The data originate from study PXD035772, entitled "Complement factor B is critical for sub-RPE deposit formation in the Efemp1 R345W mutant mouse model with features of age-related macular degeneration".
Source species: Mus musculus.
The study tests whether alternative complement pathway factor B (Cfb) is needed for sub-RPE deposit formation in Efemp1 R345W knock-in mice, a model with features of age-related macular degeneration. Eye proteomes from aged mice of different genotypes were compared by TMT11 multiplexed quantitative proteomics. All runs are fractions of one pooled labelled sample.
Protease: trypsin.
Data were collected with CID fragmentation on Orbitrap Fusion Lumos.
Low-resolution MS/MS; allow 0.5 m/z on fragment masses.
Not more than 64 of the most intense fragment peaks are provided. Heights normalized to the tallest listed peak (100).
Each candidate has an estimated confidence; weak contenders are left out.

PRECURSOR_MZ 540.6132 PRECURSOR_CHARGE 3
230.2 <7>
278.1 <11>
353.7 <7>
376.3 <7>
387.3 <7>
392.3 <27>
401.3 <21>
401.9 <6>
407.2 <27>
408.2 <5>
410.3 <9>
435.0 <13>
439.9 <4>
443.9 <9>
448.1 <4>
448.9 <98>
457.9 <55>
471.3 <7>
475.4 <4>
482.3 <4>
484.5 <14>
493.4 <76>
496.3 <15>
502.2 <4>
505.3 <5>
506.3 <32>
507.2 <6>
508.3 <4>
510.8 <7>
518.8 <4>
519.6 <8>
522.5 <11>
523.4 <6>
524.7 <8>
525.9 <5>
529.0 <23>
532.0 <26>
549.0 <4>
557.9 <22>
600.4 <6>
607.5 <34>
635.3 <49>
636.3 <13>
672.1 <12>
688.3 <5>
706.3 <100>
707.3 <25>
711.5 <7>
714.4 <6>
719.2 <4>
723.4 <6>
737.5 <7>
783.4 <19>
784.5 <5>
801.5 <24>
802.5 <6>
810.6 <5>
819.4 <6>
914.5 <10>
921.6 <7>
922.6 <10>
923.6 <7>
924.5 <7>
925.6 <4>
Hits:
#1 [+229.1629]-AGLENSLAEVECR (prob. 99%)
Modified residues: a TMT 6/10/11-plex tag on the N-terminus | Calculated mass: 1618.8188 Da | Error: -0.6 ppm | Share of listed intensity explained: 75% | Taxon: Mus musculus | Residues whose order the peaks leave open: A1-L3
Fragment annotation: y2 (278.1), y6^2 (353.7), b6-H2O^2 (392.3), b6^2 or y7-H2O^2 (401.3), y3 (407.2), y3 13C (408.2), y7^2 (410.3), b7-H2O^2 (448.9), b7^2 (457.9), b3 (471.3), b8-H2O^2 (484.5), b8^2 (493.4), y4 (506.3), y4 13C (507.2), y9^2 (510.8), b9^2 (557.9), b4 (600.4), b10^2 (607.5), y5 (635.3), y5 13C (636.3), b11^2 (672.1), y6 (706.3), y6 13C (707.3), b5 (714.4), b12^2 (723.4), b6-H2O (783.4), b6 (801.5), b6 13C (802.5), y7 (819.4), b7 (914.5)